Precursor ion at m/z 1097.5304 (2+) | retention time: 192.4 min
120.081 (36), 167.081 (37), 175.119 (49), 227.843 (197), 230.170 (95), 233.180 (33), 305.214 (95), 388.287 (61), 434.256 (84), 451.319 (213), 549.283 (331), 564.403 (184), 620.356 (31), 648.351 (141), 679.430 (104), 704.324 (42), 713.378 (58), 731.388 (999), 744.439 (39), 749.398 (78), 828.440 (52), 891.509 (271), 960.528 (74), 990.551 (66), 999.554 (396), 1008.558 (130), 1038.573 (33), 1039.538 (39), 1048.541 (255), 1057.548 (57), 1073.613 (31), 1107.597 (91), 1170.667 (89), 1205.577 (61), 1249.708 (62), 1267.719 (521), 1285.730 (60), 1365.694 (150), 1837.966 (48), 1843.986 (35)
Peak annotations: b(4)-H3PO4+ = 731.39, y(9)-H3PO4+ = 1267.72, b(2)+ = 549.28, y(5)+ = 891.51, prec-H3PO4++ = 1048.54, y(1)+ = 451.32, y(2)+ = 564.40, y(9)+ = 1365.69, b(3)+ = 648.35, y(3)+ = 679.43, intact tag = 305.21, y(8)-H3PO4+ = 1170.67, b(1)+ = 434.26, y(6)-H3PO4+ = 960.53, b(8)-H3PO4+ = 1205.58, b(5)-H3PO4+ = 828.44, b(7)-H3PO4+ = 1038.57, y(7)-H3PO4+ = 1073.61, a(3)+ = 620.36
Best candidate: (tmtpro)-EDVT(ph)PPLS(ph)PDDLK(tmtpro), almost certain, 99%
PTMs: a TMTpro tag on the N-terminus, phosphorylation on T4, phosphorylation on S8 and a TMTpro tag on K13; Formula: C78[13C]14H152N16[15N]4O36P2; Calculated monoisotopic mass: 2193.0504 Da; Explained intensity: 69%; Cleavages seen: 8 of 12; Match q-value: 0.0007; Source protein: Microtubule cross-linking factor 1 (MTCL1, Q9Y4B5); Location: 1414-1426; Taxon: Homo sapiens; Order not shown by the fragments: P5-S8, P9-D10

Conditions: The sample was prepared from Homo sapiens. Conditions of this sample: method: TMTpro 18-plex, Orbitrap HCD MS2. Digestion: trypsin. Dissociation method: HCD.